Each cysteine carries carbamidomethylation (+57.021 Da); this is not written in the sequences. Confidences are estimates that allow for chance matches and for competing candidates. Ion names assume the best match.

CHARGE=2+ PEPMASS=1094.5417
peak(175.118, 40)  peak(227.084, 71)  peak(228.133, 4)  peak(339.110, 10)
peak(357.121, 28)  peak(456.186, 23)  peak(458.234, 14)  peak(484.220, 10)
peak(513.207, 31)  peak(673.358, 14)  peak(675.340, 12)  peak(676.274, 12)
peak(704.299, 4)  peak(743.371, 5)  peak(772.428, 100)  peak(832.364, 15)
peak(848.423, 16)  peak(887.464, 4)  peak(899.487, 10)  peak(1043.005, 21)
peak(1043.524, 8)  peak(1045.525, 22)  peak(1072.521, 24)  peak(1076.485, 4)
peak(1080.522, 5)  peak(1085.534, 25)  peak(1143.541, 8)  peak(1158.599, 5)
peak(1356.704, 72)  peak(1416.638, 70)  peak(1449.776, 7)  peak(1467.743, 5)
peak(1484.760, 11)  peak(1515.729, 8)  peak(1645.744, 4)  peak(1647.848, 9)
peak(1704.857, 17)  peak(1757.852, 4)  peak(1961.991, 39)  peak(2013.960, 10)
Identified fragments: none made
Sequence: unassigned

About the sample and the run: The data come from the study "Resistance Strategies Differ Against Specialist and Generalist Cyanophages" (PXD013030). Recorded for this sample: organism: Synechococcus; treatment: cyanophage infection. For digestion, trypsin was used. Precursors were fragmented using HCD; instrument: Q Exactive.